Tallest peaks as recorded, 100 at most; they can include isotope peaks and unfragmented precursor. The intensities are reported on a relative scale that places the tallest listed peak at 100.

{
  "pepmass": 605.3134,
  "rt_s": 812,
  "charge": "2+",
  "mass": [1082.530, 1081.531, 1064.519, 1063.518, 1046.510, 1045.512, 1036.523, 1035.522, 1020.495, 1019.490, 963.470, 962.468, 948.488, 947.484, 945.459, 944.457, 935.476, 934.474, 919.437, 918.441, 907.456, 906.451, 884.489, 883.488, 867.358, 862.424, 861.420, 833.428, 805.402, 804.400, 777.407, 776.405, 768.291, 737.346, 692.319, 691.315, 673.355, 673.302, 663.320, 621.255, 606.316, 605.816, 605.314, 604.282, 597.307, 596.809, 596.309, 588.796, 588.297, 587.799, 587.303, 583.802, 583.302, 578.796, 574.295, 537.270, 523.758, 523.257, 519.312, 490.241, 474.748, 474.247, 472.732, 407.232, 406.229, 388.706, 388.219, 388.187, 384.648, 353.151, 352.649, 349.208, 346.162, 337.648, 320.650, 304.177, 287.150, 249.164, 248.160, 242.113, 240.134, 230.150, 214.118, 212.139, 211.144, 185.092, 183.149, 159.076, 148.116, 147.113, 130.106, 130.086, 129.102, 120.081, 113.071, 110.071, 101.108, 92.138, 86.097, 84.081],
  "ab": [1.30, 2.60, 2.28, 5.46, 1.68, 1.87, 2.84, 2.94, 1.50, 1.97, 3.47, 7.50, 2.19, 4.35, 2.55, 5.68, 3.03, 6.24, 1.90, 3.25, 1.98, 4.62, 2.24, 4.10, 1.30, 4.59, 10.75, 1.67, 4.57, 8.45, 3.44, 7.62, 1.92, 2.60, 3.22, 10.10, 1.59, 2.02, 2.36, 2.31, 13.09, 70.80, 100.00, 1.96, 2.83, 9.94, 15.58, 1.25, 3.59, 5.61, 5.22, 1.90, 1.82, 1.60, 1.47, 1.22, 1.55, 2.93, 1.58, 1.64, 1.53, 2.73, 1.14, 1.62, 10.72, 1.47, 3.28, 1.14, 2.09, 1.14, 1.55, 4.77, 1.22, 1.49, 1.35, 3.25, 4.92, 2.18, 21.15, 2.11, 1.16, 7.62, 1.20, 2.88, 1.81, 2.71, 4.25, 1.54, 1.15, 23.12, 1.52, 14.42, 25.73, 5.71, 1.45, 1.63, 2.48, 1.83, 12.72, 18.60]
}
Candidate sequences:
#1 FRGENSIGTTK | 0.99
Modifications: none
Formula: C51H84N16O18
Calculated mass: 1208.6149 Da
Cleavages seen: 7 of 10
Protein: Adenylosuccinate synthetase (purA, A3DK09)
Observed mass: 1208.612 Da
Stretches of unproven order: F1-R2, G3-E4, N5-S6
Peak labels: imm. K-NH3 (84.08), imm. L/I (86.10), imm. K (101.11), imm. F (120.08), y1-H2O (129.10), y1-NH3 (130.09), y1-H2O M+1 (130.11), y1 (147.11), y1 M+1 (148.12), internal-GT (159.08), y2-H2O (230.15), y2 (248.16), y2 M+1 (249.16), b2-NH3 (287.15), b2 (304.18), b6-NH3++ (337.65), b6++ (346.16), y3 (349.21), y4-H2O (388.22), y4 (406.23), y4 M+1 (407.23), b9-H2O++ (472.73), b4 (490.24), y5 (519.31), b10-H2O++ (523.26), b10-H2O++ M+1 (523.76), p-H2O++ (596.31), p-H2O++ M+1 (596.81), p-H2O++ M+2 (597.31), p++ (605.31), p++ M+1 (605.82), p++ M+2 (606.32), a6 (663.32), b6-H2O (673.30), b6 (691.32), b6 M+1 (692.32), a7 (776.41), a7 M+1 (777.41), b7 (804.40), b7 M+1 (805.40), a8 (833.43), b8 (861.42), b8 M+1 (862.42), y9 (906.45), y9 M+1 (907.46), a9 (934.47), a9 M+1 (935.48), b9-H2O (944.46), b9-H2O M+1 (945.46), b9 (962.47), b9 M+1 (963.47), a10 (1035.52), a10 M+1 (1036.52), b10-H2O (1045.51), b10-H2O M+1 (1046.51), b10 (1063.52), b10 M+1 (1064.52)

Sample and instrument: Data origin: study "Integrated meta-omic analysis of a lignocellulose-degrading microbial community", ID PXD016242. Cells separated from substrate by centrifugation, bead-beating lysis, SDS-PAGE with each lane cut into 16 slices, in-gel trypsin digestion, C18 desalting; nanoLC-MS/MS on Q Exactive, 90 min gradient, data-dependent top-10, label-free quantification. Sample conditions: organism: SEM1b microbial consortium (Ruminiclostridium thermocellum, Coprothermobacter proteolyticus, Methanothermobacter thermautotrophicus and others); material: cells from culture; medium: spruce cellulose medium; time: 23 h. Proteins were digested with trypsin. The instrument in this experiment was Q Exactive; ions were fragmented by HCD.